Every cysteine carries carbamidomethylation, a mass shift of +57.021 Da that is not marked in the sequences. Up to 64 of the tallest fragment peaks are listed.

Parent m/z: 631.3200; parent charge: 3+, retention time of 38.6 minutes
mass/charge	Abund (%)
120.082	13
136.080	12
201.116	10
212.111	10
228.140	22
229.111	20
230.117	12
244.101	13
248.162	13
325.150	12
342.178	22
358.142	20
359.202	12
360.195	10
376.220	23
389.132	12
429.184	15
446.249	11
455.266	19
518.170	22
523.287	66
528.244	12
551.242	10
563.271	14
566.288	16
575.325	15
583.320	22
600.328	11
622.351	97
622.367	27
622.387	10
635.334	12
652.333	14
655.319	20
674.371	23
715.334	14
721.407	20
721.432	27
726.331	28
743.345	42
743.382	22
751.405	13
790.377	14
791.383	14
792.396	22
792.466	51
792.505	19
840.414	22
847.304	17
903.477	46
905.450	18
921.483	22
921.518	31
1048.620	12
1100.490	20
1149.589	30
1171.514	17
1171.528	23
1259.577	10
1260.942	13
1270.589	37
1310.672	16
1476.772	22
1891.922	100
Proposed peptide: INNIQCPMEAVVFQTK - 99%
PTMs: only the fixed ones
Molecular formula: C82H134N22O25S2
Precursor error: +2.6 ppm
Share of listed intensity explained: 52%
Bonds covered: 12 of 15
Source protein: C-C motif chemokine 8 (Ccl8, Q9Z121)
Protein's organism: Mus musculus
Residues whose order the peaks leave open: I1-N3, T15-K16
Peak annotations:
622.351,y5
523.287,y4
792.466,y7
903.477,y8-H2O
743.345,b6
1270.589,b11
921.518,y8
1149.589,y10
726.331,b6-NH3
721.432,y6
376.220,y3
1171.528,b10
342.178,b3
583.320,b5
840.414,b7
1100.490,b9
358.142,int. PME
655.319,y11²⁺
455.266,b4
566.288,b5-NH3
429.184,int. PMEA
120.082,F immonium
248.162,y2
389.132,int. CPM
325.150,b3-NH3

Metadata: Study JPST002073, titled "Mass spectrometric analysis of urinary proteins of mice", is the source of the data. Material from Mus musculus was analysed. The study identifies urinary proteins that rise when proximal tubular endocytic uptake via megalin is lost. Urine from conditional megalin knockout mice was compared with control mice, and urine from cilastatin-treated C57BL/6J mice with vehicle-treated mice, with four mice per group and two injections per sample. Recorded for this sample: material: urine. Peptides were produced with trypsin as the protease. Instrument = TripleTOF 5600.